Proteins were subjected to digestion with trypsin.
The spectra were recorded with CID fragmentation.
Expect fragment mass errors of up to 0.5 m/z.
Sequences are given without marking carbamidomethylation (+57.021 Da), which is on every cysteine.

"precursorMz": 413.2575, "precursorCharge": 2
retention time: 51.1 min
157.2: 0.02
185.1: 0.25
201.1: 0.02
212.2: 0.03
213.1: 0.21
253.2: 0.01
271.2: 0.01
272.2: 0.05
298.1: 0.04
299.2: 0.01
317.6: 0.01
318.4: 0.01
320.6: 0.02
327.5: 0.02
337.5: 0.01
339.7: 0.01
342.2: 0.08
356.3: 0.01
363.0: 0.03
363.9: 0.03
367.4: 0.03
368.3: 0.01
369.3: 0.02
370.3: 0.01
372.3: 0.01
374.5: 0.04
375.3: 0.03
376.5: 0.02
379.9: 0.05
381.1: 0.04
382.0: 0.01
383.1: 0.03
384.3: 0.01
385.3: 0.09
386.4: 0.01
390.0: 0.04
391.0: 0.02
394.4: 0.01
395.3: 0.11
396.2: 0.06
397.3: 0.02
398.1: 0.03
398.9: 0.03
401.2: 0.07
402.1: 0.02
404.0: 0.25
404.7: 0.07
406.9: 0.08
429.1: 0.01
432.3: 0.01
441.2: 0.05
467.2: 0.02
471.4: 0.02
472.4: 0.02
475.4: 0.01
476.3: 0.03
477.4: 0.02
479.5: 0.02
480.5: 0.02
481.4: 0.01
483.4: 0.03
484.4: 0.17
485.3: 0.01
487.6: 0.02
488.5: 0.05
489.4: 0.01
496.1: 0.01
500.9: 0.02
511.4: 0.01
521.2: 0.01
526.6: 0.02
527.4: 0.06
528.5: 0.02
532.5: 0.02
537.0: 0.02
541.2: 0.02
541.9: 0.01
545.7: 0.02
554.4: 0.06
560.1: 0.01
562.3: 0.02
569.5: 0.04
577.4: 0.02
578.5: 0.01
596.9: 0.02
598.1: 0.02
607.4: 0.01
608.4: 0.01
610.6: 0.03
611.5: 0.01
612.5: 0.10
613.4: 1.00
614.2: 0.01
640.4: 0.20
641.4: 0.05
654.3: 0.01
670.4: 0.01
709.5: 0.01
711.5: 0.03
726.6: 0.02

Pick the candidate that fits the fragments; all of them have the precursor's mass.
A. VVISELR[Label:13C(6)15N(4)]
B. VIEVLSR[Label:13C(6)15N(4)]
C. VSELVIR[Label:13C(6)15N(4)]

B, peptide VIEVLSR[Label:13C(6)15N(4)]. The counts of b and y ions that match are 7 for A, 12 for B and 9 for C.

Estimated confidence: 0.99
Marked peaks: y1 (185.1); b2 (213.1); y2 (272.2); b3 (342.2); y3 (385.3); y3 M+1 (386.4); b4 (441.2); y4 (484.4); y4 M+1 (485.3); b5 (554.4); y5 (613.4); y5 M+1 (614.2); b6 (641.4); y6 (726.6)